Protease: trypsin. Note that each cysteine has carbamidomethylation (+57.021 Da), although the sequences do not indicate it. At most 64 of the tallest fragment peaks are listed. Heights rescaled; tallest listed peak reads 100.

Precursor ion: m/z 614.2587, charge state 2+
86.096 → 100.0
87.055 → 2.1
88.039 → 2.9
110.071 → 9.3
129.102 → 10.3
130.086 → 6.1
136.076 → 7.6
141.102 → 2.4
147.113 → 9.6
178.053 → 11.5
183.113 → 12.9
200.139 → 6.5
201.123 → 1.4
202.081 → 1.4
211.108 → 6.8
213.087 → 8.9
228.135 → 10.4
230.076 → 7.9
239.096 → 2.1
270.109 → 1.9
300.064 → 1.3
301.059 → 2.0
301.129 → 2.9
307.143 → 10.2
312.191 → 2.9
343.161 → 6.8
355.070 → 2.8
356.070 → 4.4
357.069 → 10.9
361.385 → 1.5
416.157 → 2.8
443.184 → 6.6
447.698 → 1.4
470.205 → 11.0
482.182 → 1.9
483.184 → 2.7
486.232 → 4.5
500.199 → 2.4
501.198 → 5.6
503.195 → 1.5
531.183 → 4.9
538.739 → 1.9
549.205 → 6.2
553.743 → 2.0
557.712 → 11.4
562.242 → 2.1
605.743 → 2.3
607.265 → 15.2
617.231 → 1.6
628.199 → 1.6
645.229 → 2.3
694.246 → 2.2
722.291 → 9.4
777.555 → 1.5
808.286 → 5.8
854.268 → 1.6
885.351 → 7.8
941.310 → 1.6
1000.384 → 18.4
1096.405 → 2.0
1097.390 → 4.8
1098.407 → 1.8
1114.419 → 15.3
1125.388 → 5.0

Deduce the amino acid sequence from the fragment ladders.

The precursor ion (m/z 614.2587, charge 2+) has a neutral mass of 1226.503 Da.

y series, read from the C-terminus, beginning at water plus a proton (19.018):
y1 147.113: +128.095 = K
y2 307.143: +160.030 = C(+57.02)
y3 470.205: +163.062 = Y
y4 607.265: +137.060 = H
y5 722.291: +115.026 = D
y6 885.351: +163.060 = Y
y7 1000.384: +115.033 = D
y8 1114.419: +114.035 = N
From the last y ion to the whole peptide (MH+): 113.09 = L/I

Take a proton (1.007) as the start and read the b series from the N-terminus:
b2 228.135: +227.128 = possibly A + R, or L/I + N, or Q + V (order not shown)
b3 343.161: +115.026 = D

INDYDHYCK matches; calculated mass 1226.503 Da. Telling L from I takes more than these masses.

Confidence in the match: 99%
Peaks accounted for: 147.113 [y1], 307.143 [y2], 470.205 [y3], 607.265 [y4], 722.291 [y5], 885.351 [y6], 443.184 [y6 2+], 1000.384 [y7], 1114.419 [y8], 557.712 [y8 2+], 228.135 [b2], 343.161 [b3], 129.102 [y1-H2O], 130.086 [y1-NH3], 1096.405 [y8-H2O], 1097.390 [y8-NH3], 549.205 [y8-NH3 2+], 211.108 [b2-NH3], 200.139 [a2], 605.743 [precursor-NH3 2+], 202.081 [ND-CO internal], 230.076 [ND internal], 301.129 [HY internal], 416.157 [YDH internal], 531.183 [DYDH internal], 86.096 [immonium L/I], 87.055 [immonium N], 88.039 [immonium D], 110.071 [immonium H], 136.076 [immonium Y]